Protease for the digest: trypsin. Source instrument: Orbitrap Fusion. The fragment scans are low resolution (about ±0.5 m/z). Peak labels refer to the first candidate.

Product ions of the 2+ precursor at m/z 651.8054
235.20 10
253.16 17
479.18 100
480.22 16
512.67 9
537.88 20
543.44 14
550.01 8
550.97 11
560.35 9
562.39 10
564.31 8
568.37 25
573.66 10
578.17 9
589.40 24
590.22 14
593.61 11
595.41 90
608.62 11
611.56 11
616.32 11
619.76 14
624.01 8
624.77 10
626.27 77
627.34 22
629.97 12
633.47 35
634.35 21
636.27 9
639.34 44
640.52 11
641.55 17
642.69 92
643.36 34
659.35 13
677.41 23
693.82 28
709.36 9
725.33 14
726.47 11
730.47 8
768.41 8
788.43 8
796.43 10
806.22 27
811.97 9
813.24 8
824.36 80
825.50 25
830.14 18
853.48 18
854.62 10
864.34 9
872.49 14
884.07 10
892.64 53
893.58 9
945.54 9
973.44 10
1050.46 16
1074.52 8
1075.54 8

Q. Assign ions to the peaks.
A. y2 (253.16) | y4 (479.18) | y5 (626.27) | y6 (725.33) | y7 (872.49) | y8 (973.44) | y9 (1074.52) | y9(2+) (537.88) | y10(2+) (595.41) | b5 (578.17) | b6 (677.41) | b7 (824.36) | b9 (1050.46) | b6-H2O (659.35) | p-H2O(2+) (642.69) | y4 isotope (480.22) | y5 isotope (627.34) | b7 isotope (825.50)

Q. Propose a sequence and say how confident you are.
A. LDTTM[Oxidation]VFPEPH [99%]